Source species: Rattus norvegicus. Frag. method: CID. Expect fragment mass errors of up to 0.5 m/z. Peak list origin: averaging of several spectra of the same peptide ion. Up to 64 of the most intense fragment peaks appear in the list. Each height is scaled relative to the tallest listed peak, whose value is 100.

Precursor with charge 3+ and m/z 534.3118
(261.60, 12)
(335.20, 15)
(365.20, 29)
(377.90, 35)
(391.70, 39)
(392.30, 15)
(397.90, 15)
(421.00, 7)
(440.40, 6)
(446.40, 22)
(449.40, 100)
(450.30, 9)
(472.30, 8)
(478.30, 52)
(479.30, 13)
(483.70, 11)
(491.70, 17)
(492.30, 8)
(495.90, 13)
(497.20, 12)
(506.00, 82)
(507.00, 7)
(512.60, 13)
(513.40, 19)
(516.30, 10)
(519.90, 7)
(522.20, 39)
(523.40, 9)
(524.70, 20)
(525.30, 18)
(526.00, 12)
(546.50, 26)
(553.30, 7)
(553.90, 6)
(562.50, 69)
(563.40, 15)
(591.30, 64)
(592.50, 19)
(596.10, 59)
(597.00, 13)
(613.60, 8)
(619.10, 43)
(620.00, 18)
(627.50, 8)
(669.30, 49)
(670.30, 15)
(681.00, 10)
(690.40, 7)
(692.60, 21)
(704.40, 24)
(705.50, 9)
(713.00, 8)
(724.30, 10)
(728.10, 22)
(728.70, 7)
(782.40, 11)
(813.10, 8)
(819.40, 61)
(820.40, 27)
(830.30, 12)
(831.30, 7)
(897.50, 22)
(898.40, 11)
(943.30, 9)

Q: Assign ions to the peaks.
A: y3 +FAK (365.20); y4 +L (478.30); y5 +L (591.30); y6 +I (704.40); y7 +D (819.40); b4 (522.20); b5 +F (669.30); b5 2+ (335.20); b6 +L (782.40); b6 2+ (391.70); b7 +D (897.50); b7 2+ (449.40); b8 2+ +I (506.00); b9 2+ +L (562.50); b10 2+ +L (619.10); b11 2+ +F (692.60); b12 2+ +A (728.10); b7-H2O 2+ (440.40); b9-H2O 2+ (553.30); b4 2+ or b6 3+ (261.60); y4 iso1 (479.30); b5 iso1 (670.30); y6 iso1 (705.50); y7 iso1 (820.40); b7 iso1 (898.40)

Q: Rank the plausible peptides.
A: RHLDFLDILLFAK, probability 99%

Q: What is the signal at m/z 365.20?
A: m/z: 365.20 | Ion: y3 | Description: the last 3 residues (FAK), charge 1+

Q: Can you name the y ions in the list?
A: y3, y4, y5, y6 and y7.

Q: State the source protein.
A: Cytochrome P450 4A2 (Cyp4a2, P20816), residues 281 to 293; number of other genes with the same peptide: 1.